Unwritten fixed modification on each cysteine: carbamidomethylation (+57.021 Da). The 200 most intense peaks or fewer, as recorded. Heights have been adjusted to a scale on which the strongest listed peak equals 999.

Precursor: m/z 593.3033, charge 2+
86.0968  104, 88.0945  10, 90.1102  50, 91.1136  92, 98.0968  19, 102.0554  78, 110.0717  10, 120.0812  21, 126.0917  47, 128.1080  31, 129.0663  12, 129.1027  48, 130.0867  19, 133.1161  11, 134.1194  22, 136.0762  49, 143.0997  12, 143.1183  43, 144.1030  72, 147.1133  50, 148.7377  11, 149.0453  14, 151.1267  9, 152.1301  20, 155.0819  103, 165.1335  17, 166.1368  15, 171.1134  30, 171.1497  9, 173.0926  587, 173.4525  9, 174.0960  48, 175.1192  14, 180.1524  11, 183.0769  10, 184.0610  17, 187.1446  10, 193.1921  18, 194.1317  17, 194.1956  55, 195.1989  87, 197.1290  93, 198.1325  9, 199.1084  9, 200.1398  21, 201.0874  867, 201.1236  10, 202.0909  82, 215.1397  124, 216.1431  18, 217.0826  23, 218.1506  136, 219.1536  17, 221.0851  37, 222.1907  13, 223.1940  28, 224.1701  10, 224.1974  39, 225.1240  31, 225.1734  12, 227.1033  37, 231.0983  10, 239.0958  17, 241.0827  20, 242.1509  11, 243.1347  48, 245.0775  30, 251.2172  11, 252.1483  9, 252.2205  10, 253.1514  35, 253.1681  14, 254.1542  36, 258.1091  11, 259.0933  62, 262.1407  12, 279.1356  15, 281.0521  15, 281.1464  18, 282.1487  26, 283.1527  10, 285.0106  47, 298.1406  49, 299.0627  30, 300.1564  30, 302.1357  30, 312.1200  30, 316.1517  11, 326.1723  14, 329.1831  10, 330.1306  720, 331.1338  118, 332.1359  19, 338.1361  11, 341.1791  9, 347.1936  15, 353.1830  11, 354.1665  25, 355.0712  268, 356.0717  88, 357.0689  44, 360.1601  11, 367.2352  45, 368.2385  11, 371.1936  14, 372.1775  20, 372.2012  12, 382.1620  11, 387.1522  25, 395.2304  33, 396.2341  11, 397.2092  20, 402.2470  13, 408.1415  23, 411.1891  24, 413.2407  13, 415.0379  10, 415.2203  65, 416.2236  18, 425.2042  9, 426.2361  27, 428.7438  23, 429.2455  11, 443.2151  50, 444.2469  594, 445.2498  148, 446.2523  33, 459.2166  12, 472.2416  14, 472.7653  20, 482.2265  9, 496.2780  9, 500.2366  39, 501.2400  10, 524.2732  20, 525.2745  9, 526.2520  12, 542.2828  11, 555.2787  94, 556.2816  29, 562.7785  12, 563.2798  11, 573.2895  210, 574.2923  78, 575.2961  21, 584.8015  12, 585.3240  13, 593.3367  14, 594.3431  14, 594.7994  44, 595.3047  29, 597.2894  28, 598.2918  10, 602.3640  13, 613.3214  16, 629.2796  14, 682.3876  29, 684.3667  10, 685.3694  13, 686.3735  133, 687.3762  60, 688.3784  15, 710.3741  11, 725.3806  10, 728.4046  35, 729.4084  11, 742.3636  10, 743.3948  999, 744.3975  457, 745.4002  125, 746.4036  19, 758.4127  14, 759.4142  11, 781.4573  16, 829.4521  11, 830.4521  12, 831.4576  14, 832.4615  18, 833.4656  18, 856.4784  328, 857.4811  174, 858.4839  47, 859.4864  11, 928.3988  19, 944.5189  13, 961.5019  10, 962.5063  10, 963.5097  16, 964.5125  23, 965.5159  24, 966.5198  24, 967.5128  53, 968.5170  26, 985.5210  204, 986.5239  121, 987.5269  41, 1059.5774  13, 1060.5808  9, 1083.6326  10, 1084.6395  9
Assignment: AEEIGLEPEAK
How sure: 99%
Modifications: none
Chemical formula: C51H84N12O20
Monoisotopic mass: 1184.5925 Da
Precursor error: -0.4 ppm
Bonds covered: 9 of 10
Observed mass: 1184.592 Da
What each peak is:
* 86.10 = immonium L/I
* 102.06 = immonium E
* 129.10 = y1-H2O
* 130.09 = y1-NH3
* 143.12 = int IG-CO
* 147.11 = y1
* 171.11 = int IG
* 173.09 = a2
* 174.10 = a2 iso1
* 183.08 = b2-H2O
* 199.11 = int EP-CO
* 200.14 = y2-H2O
* 201.09 = b2
* 201.12 = y2-NH3
* 202.09 = b2 iso1
* 215.14 = int EI-CO
* 216.14 = int EI-CO iso1
* 218.15 = y2
* 219.15 = y2 iso1
* 225.12 = int EI-H2O
* 227.10 = int EP
* 231.10 = int EE-CO
* 241.08 = int EE-H2O
* 243.13 = int EI
* 259.09 = int EE
* 298.14 = int PEA
* 300.16 = int EIG
* 302.14 = a3
* 312.12 = b3-H2O
* 329.18 = y3-H2O
* 330.13 = b3
* 331.13 = b3 iso1
* 332.14 = b3 iso2
* 347.19 = y3
* 354.17 = int EEI-H2O
* 372.18 = int EEI
* 397.21 = int GLEP
* 413.24 = int EIGL
* 415.22 = a4
* 416.22 = a4 iso1
* 425.20 = b4-H2O
* 426.24 = y4-H2O
* 428.74 = y8 2+
* 429.25 = y8 2+ iso1
* 443.22 = b4
* 444.25 = y4
* 445.25 = y4 iso1
* 446.25 = y4 iso2
* 472.24 = a5
* 482.23 = b5-H2O
* 500.24 = b5
* 501.24 = b5 iso1
* 555.28 = y5-H2O
* 556.28 = y5-H2O iso1
* 573.29 = y5
* 574.29 = y5 iso1
* 575.30 = y5 iso2
* 585.32 = a6
* 613.32 = b6
* 686.37 = y6
* 687.38 = y6 iso1
* 688.38 = y6 iso2
* 725.38 = y7-H2O
* 742.36 = b7
* 743.39 = y7
* 744.40 = y7 iso1
* 745.40 = y7 iso2
* 746.40 = y7 iso3
* 856.48 = y8
* 857.48 = y8 iso1
* 858.48 = y8 iso2
* 859.49 = y8 iso3
* 967.51 = y9-H2O
* 968.52 = y9-H2O iso1
* 985.52 = y9
* 986.52 = y9 iso1
* 987.53 = y9 iso2

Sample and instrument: Conditions of this sample: organism: mouse cecal microbiota; treatment: 100% U-13C glucose labelling; medium: deoxygenated M9 medium with 0.3 g/L sodium thioglycolate; setting: anaerobic incubation. Proteins were proteolysed with trypsin. Instrument: Orbitrap Fusion Lumos; fragmentation: HCD.